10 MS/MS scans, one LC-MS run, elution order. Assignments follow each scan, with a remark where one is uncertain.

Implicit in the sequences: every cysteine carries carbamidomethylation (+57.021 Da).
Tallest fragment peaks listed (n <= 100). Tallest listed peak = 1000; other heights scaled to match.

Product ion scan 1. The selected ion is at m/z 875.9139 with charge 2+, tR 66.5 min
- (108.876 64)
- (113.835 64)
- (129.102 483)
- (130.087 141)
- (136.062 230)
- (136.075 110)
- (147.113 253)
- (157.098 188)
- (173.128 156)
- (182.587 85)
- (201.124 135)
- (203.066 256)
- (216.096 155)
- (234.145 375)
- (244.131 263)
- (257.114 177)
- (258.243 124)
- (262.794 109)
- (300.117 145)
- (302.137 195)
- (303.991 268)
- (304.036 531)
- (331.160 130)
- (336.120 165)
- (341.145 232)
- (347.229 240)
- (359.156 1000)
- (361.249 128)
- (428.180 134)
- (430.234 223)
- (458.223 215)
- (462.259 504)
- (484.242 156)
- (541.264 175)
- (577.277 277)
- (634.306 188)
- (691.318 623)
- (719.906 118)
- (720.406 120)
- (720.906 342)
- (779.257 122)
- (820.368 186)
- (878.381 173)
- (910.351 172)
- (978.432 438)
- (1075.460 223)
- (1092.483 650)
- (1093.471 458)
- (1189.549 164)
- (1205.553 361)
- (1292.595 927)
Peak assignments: y1 = 147.113 | y2 = 234.145 | y3 = 347.229 | y4 = 462.259 | y5 = 577.277 | y6 = 634.306 | y7 = 691.318 | y8 = 820.368 | y10 = 978.432 | y11 = 1092.483 | y12 = 1205.553 | y13 = 1292.595 | b2 = 203.066 | b3 = 302.137 | b4 = 359.156 | b5 = 458.223 | y1-H2O = 129.102 | y1-NH3 = 130.087 | y11-NH3 = 1075.460 | b4-H2O = 341.145 | a4 = 331.160 | internal VG = 157.098 | internal SI-CO = 173.128 | internal SI = 201.124 | internal NT = 216.096 | internal GVS = 244.131
Suggested sequence: SDVGVSINTGEGGN[+0.9840]DISK as its M+1 isotope [fairly confident]

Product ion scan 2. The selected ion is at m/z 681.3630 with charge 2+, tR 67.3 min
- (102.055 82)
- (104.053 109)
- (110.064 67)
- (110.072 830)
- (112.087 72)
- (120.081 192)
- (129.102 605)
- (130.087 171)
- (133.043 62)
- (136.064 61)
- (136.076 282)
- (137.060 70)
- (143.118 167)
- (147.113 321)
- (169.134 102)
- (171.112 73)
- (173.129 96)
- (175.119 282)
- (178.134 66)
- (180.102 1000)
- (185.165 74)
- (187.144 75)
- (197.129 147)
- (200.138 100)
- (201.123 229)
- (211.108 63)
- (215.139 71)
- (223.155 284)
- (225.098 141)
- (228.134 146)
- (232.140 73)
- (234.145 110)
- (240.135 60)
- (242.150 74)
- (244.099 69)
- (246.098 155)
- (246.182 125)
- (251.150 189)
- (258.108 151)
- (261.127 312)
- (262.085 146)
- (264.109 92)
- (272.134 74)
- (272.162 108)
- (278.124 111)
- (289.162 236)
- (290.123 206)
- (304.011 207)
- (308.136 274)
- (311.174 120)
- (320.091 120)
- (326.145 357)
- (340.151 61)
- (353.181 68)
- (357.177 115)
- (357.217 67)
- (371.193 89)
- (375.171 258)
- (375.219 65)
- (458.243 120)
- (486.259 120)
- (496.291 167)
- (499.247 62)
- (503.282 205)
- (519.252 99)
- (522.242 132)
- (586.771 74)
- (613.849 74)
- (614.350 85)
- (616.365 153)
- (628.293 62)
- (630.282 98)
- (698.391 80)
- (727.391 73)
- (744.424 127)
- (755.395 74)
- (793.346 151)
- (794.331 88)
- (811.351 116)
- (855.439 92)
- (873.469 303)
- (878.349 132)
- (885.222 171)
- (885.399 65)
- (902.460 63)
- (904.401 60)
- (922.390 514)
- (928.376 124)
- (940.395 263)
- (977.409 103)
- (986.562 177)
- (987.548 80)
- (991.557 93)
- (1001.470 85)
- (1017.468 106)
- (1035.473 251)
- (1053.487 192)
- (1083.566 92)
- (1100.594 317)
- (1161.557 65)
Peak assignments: y1 = 147.113 | y2 = 246.182 | y3 = 375.219 | y4 = 503.282 | y5 = 616.365 | y6 = 744.424 | y7 = 873.469 | y8 = 986.562 | y9 = 1100.594 | b2 = 261.127 | b3 = 375.171 | y1-H2O = 129.102 | y1-NH3 = 130.087 | y3-H2O = 357.217 | y4-NH3 = 486.259 | y6-NH3 = 727.391 | y9-NH3 = 1083.566 | b2-CH4SO = 197.129 | b3-CH4SO = 311.174 | imm. E = 102.055 | imm. M = 104.053
Suggested sequence: IM[+15.9949]NLEQIQEVK as its M+1 isotope [confident]

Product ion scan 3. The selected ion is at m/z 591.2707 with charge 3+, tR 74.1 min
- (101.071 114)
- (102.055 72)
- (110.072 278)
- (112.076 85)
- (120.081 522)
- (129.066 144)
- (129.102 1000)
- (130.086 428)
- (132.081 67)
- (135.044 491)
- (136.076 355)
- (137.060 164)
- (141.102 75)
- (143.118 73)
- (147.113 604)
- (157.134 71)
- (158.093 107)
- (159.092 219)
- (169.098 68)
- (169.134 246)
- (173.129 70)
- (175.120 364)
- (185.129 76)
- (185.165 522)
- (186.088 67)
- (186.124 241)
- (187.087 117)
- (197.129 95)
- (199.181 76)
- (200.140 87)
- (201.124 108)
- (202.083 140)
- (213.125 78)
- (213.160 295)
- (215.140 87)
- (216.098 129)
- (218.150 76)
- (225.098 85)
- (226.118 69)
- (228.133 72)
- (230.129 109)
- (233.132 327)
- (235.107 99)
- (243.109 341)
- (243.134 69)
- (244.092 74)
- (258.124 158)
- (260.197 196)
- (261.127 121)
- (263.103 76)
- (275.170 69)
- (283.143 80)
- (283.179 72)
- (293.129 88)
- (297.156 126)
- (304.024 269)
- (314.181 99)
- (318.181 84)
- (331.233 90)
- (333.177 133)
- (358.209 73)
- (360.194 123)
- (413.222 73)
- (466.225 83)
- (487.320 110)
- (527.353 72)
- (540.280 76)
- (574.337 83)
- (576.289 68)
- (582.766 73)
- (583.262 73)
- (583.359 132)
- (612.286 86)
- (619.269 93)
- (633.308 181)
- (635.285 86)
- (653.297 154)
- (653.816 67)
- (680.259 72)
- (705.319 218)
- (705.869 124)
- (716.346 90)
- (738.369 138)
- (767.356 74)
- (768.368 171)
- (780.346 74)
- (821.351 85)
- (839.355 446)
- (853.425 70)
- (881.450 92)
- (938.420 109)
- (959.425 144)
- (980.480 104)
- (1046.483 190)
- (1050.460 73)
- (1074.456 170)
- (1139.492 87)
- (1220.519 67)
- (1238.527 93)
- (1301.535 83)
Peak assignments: y1 = 175.120 | y3 = 413.222 | y4 = 576.289 | y5 = 633.308 | y6 = 780.346 | y10 = 1301.535 | b2 = 213.160 | y1-NH3 = 158.093 | y6-CH4SO = 716.346 | y9-CH4SO = 1074.456 | a2 = 185.165 | imm. E = 102.055 | imm. H = 110.072 | imm. Y = 136.076 | imm. W = 159.092
Suggested sequence: VLAWYDNEM[+15.9949]GYTHR as its M+1 isotope [leaning]

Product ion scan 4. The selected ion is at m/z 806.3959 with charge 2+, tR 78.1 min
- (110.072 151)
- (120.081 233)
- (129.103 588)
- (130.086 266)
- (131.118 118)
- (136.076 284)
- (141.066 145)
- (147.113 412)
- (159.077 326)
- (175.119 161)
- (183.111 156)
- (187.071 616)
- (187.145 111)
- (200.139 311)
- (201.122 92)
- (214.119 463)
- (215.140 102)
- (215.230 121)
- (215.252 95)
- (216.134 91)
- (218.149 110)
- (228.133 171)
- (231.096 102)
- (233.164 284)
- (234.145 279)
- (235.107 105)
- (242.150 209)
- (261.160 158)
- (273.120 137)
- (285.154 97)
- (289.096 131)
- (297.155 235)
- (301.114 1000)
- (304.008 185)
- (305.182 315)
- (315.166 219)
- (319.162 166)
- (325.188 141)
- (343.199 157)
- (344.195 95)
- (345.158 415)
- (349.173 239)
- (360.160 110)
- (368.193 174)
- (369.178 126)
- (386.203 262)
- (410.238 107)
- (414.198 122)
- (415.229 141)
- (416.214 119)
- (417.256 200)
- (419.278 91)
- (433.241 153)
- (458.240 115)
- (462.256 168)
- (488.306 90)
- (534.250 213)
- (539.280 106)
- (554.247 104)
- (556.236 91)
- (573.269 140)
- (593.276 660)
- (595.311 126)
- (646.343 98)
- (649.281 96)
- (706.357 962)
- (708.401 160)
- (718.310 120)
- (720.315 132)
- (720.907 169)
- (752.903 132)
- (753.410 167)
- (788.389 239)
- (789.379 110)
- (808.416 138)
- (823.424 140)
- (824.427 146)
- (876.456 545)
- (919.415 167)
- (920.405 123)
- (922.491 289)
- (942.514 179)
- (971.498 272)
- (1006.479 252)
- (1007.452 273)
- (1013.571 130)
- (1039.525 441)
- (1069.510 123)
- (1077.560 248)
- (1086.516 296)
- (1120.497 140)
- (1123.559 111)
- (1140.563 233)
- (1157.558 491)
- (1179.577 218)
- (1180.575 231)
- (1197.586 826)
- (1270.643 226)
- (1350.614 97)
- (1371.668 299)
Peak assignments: y1 = 147.113 | y2 = 218.149 | y3 = 305.182 | y4 = 433.241 | y5 = 593.276 | y6 = 706.357 | y8 = 876.456 | y9 = 1039.525 | y10 = 1140.563 | y11 = 1197.586 | b2 = 187.071 | b3 = 301.114 | b4 = 414.198 | y1-H2O = 129.103 | y1-NH3 = 130.086 | y2-H2O = 200.139 | y2-NH3 = 201.122 | y4-H2O = 415.229 | y4-NH3 = 416.214 | y7-NH3 = 788.389 | y11-H2O = 1179.577 | y11-NH3 = 1180.575 | b7-NH3 = 718.310 | a2 = 159.077 | a3 = 273.120 | a4 = 386.203 | internal NLG = 285.154 | imm. Y = 136.076
Suggested sequence: GENLGTYAVLCQSAK as its M+1 isotope [confident]

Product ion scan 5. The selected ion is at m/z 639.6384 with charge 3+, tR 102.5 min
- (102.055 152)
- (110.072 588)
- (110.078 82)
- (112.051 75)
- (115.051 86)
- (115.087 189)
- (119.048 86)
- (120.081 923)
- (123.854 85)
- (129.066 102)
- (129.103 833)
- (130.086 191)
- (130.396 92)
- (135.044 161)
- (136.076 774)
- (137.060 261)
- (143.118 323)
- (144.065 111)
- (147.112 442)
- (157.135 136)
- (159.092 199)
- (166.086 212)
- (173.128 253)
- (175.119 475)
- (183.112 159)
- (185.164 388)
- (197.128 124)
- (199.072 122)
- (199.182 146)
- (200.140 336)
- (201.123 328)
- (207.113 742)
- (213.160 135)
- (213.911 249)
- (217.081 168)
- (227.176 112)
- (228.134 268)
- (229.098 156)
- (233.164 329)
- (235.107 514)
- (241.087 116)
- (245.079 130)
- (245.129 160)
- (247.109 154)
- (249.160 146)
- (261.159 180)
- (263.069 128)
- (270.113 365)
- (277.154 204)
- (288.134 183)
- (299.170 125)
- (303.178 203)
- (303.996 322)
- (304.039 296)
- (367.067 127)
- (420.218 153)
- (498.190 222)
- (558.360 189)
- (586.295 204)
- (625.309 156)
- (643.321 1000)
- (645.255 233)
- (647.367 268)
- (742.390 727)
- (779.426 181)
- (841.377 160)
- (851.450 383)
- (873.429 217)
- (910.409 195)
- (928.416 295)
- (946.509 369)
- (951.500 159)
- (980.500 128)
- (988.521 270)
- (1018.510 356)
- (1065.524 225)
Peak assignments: y1 = 175.119 | y4 = 586.295 | y5 = 643.321 | y6 = 742.390 | y7 = 873.429 | b2 = 217.081 | b5 = 498.190 | b6 = 645.255 | y5-H2O = 625.309 | b2-H2O = 199.072 | b8-H2O = 841.377 | b9-H2O = 928.416 | imm. H = 110.072 | imm. F = 120.081 | imm. Y = 136.076
Suggested sequence: DTSGHFITSPMVGTFYR as its M+1 isotope [confident]

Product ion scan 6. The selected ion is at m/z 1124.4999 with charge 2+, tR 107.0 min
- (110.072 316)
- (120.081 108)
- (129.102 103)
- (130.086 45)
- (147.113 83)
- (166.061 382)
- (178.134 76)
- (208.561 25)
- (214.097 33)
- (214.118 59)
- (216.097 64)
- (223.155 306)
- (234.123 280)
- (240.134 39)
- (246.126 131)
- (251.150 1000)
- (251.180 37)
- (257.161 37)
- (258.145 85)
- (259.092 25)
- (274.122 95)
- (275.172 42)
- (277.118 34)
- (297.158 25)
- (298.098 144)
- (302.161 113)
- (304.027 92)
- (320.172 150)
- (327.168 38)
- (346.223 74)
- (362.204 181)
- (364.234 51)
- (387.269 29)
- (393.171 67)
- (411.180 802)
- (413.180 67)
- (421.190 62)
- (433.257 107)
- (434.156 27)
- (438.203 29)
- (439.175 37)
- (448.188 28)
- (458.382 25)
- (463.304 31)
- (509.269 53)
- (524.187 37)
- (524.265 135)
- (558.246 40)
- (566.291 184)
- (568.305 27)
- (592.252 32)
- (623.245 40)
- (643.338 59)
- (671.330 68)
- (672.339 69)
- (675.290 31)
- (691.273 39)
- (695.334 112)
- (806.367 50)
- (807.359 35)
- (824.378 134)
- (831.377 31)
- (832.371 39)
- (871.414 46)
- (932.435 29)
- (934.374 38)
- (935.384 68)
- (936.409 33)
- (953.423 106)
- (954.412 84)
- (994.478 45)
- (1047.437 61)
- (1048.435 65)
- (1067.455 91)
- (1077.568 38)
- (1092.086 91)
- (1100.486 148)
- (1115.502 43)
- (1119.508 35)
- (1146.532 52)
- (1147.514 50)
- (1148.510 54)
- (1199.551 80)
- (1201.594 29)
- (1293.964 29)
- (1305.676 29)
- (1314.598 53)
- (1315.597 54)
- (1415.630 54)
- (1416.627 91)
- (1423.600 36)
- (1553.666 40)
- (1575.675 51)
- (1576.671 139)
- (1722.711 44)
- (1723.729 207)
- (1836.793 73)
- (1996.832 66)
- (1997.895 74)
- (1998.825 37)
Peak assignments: y1 = 147.113 | y2 = 275.172 | y3 = 362.204 | y4 = 509.269 | y5 = 566.291 | y6 = 695.334 | y7 = 824.378 | y8 = 953.423 | y9 = 1100.486 | y10 = 1199.551 | y11 = 1314.598 | y12 = 1415.630 | y13 = 1575.675 | y14 = 1722.711 | b2 = 251.150 | b3 = 411.180 | b4 = 524.265 | b5 = 671.330 | b6 = 831.377 | b8 = 1047.437 | y1-H2O = 129.102 | y1-NH3 = 130.086 | y2-H2O = 257.161 | y2-NH3 = 258.145 | y7-H2O = 806.367 | y7-NH3 = 807.359 | y8-NH3 = 936.409 | b3-H2O = 393.171 | a2 = 223.155 | a5 = 643.338 | internal SQ = 216.097 | internal CI-CO = 246.126 | internal EE = 259.092 | internal CI = 274.122 | internal FE = 277.118 | internal HC = 298.098 | internal CIF = 421.190 | internal HCIF = 558.246 | imm. H = 110.072 | imm. F = 120.081 | b5 iso1 = 672.339 | b8 iso1 = 1048.435 | y11 iso1 = 1315.597 | y12 iso1 = 1416.627 | y13 iso1 = 1576.671
Suggested sequence: IHCIFCTDVFEEEGFSQK as its M+2 isotope [confident]

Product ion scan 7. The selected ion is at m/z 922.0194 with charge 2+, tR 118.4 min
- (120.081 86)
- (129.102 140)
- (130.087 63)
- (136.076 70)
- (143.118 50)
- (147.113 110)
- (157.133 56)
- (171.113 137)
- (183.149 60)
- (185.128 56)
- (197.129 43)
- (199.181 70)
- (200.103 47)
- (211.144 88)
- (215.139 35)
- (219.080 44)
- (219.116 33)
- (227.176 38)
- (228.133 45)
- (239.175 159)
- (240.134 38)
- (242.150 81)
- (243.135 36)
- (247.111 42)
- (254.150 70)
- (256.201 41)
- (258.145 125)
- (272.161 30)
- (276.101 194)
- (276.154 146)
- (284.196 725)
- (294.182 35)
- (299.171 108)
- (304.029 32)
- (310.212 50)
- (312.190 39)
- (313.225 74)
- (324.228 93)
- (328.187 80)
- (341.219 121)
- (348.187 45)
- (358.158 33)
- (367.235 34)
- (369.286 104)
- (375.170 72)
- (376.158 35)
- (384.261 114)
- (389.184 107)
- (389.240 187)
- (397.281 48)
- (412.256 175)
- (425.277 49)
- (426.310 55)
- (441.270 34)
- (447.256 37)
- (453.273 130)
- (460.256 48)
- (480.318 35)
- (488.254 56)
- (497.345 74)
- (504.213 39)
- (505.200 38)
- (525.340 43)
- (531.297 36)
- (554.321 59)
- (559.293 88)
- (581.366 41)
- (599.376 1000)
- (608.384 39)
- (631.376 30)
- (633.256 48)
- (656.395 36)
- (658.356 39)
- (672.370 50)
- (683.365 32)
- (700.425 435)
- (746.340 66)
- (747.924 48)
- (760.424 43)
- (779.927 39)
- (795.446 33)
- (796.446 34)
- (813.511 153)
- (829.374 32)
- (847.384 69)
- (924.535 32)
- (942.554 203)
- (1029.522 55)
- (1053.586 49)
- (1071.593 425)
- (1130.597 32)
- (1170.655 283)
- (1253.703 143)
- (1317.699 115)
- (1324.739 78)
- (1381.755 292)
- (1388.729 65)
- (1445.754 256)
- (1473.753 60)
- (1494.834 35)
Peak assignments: y1 = 147.113 | y2 = 276.154 | y3 = 389.240 | y5 = 599.376 | y6 = 700.425 | y7 = 813.511 | y8 = 942.554 | y9 = 1071.593 | y10 = 1170.655 | y11 = 1317.699 | y12 = 1388.729 | y13 = 1445.754 | y14 2+ = 779.927 | b2 = 171.113 | b3 = 284.196 | b4 = 397.281 | b6 = 525.340 | b7 = 672.370 | b10 = 1029.522 | y1-H2O = 129.102 | y1-NH3 = 130.087 | y2-H2O = 258.145 | y5-H2O = 581.366 | y8-H2O = 924.535 | y9-H2O = 1053.586 | y11-CH4SO = 1253.703 | y12-CH4SO = 1324.739 | y13-CH4SO = 1381.755 | y14-CH4SO = 1494.834 | y14-CH4SO 2+ = 747.924 | a2 = 143.118 | a3 = 256.201 | a4 = 369.286 | a6 = 497.345 | internal PL-CO = 183.149 | internal IT-H2O = 197.129 | internal II-CO = 199.181 | internal PL = 211.144 | internal IT = 215.139 | internal AM[+15.9949] = 219.080 | internal M[+15.9949]V-CO = 219.116 | internal II = 227.176 | internal IGA = 242.150 | internal EI = 243.135 | internal M[+15.9949]V = 247.111 | internal GAM[+15.9949] = 276.101 | internal ITP-H2O = 294.182 | internal ITP = 312.190 | internal PLL = 324.228 | internal GIIG = 341.219 | internal VEE = 358.158 | internal GAM[+15.9949]V = 375.170 | internal IGAM[+15.9949] = 389.184 | internal ITPL = 425.277 | internal PLLE = 453.273 | internal M[+15.9949]VEE = 505.200
Suggested sequence: LGIIGAM[+15.9949]VEEITPLLEK as its M+1 isotope [confident]

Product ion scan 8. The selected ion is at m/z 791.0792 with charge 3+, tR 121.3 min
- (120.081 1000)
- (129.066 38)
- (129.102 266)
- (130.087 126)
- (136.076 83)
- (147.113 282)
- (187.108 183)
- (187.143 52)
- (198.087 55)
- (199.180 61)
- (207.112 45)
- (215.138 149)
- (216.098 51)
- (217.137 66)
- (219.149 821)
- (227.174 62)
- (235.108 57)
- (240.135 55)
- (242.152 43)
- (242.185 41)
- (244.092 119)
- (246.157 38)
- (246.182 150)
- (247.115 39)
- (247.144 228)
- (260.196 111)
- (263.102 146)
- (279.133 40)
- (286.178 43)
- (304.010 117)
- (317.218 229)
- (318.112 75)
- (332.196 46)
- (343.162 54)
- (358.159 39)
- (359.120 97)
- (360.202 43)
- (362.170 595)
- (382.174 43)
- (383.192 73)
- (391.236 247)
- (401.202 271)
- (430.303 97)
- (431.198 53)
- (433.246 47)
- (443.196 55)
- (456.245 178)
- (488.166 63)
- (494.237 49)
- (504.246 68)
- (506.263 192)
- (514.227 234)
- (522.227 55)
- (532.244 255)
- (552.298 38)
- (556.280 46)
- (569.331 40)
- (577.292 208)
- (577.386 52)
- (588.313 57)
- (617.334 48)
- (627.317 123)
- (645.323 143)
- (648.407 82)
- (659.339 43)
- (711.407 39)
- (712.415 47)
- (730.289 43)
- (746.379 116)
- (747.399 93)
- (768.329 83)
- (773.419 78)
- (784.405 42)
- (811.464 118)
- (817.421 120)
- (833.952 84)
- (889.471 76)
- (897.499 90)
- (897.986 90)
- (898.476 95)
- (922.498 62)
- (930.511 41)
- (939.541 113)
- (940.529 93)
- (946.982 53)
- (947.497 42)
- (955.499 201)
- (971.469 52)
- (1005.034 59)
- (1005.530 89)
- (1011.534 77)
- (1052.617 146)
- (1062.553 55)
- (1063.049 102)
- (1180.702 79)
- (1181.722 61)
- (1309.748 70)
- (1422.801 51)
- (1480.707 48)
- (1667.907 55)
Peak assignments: y1 = 147.113 | y2 = 246.182 | y3 = 317.218 | y4 = 430.303 | y6 = 648.407 | y7 = 811.464 | y8 = 939.541 | y9 = 1052.617 | y10 = 1180.702 | y11 = 1309.748 | y14 2+ = 833.952 | y15 2+ = 897.986 | y16 2+ = 955.499 | y17 2+ = 1005.034 | y18 2+ = 1062.553 | b2 = 247.144 | b3 = 362.170 | y1-H2O = 129.102 | y1-NH3 = 130.087 | y8-NH3 = 922.498 | y15-NH3 2+ = 889.471 | y16-NH3 2+ = 946.982 | a2 = 219.149 | internal YA-CO = 207.112 | internal N[+0.9840]Q-CO = 216.098 | internal YA = 235.108 | internal LQ = 242.152 | internal KL = 242.185 | internal N[+0.9840]Q = 244.092 | internal FD = 263.102 | internal AFI = 332.196 | internal VN[+0.9840]Q = 343.162 | internal DEL = 358.159 | internal N[+0.9840]QD = 359.120 | internal YAF = 382.174 | imm. F = 120.081 | imm. Y = 136.076 | y17 2+ iso1 = 1005.530 | y18 2+ iso1 = 1063.049
Suggested sequence: VFDVN[+0.9840]QDELEKLQYAFIAVK as its M+1 isotope [leaning] / VFDVNQ[+0.9840]DELEKLQYAFIAVK as its M+1 isotope [doubtful]

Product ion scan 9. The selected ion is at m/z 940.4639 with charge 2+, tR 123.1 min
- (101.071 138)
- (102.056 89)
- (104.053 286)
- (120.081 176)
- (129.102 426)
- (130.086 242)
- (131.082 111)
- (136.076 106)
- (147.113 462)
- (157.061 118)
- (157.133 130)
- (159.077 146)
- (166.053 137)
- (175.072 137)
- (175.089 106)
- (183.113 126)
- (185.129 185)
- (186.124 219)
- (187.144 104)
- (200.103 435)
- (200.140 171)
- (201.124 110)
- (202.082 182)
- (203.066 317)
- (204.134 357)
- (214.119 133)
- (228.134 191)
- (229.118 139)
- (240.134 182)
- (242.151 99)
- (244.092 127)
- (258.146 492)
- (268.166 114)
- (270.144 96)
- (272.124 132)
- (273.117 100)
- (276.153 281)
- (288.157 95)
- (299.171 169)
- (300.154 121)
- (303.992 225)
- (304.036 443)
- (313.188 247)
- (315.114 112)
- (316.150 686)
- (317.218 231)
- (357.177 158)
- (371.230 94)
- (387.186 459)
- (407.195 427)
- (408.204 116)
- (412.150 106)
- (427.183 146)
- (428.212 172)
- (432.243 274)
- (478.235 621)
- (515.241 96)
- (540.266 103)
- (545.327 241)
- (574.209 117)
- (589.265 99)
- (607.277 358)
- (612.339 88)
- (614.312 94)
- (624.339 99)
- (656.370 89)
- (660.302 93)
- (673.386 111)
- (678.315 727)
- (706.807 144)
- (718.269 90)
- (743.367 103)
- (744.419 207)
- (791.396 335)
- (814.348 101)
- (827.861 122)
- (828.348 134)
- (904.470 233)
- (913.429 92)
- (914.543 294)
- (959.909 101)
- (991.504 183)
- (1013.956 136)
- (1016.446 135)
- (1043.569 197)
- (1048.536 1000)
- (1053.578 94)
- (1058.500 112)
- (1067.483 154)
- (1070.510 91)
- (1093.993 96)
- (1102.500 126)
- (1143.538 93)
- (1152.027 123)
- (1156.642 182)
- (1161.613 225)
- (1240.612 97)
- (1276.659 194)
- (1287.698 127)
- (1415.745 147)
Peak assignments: y1 = 147.113 | y2 = 204.134 | y3 = 317.218 | y4 = 432.243 | y5 = 545.327 | y6 = 673.386 | y7 = 744.419 | y9 = 914.543 | y10 = 1043.569 | y11 = 1156.642 | y12 = 1287.698 | y14 = 1415.745 | y1-H2O = 129.102 | y1-NH3 = 130.086 | y2-H2O = 186.124 | y6-NH3 = 656.370 | b4-H2O = 315.114 | b7-H2O = 574.209 | imm. Q = 101.071 | imm. E = 102.056 | imm. M = 104.053
Suggested sequence: GGMSMGAMLEGLAQIDIGK as its M+1 isotope [confident]

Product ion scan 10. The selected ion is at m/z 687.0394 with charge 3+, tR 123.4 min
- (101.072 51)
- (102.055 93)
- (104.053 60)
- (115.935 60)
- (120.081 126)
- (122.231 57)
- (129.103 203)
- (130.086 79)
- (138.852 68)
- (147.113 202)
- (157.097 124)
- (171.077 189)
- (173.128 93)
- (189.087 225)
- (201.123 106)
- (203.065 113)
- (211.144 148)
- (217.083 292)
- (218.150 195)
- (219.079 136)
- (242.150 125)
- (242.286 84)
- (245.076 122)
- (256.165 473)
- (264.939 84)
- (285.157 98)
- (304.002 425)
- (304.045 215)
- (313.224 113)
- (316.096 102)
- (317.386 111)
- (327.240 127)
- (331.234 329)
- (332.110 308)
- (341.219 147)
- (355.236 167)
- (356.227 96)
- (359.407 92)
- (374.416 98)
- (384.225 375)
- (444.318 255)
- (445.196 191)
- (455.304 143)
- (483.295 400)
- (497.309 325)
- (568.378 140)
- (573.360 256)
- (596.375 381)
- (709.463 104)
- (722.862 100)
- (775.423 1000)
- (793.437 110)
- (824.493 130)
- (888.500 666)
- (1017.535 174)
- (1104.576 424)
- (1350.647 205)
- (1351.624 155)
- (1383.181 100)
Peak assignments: y1 = 147.113 | y2 = 218.150 | y3 = 331.234 | y4 = 444.318 | y5 = 573.360 | y7 = 775.423 | y8 = 888.500 | y9 = 1017.535 | y10 = 1104.576 | y12 = 1350.647 | b2 = 157.097 | b3 = 256.165 | b4 = 355.236 | b6 = 483.295 | b7 = 596.375 | b8 = 709.463 | b9 = 824.493 | y1-NH3 = 130.086 | y2-NH3 = 201.123 | y3-H2O = 313.224 | a2 = 129.103 | a4 = 327.240 | a7 = 568.378 | internal SE-CO = 189.087 | internal SD = 203.065 | internal SE = 217.083 | internal MS = 219.079 | internal GAI = 242.150 | internal DE = 245.076 | internal SDE = 332.110 | internal VGAI = 341.219 | internal ELSD = 445.196 | imm. E = 102.055 | imm. M = 104.053
Suggested sequence: VGVVGAIIN[+0.9840]MSELSDEILAK [fairly confident]

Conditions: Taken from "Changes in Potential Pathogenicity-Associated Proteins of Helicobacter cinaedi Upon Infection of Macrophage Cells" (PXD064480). This sample is of Helicobacter cinaedi CCUG 18818 = ATCC BAA-847 origin. The sample: strain: ATCC BAA-847. Proteins were digested with trypsin. Acquisition was done on Q Exactive HF.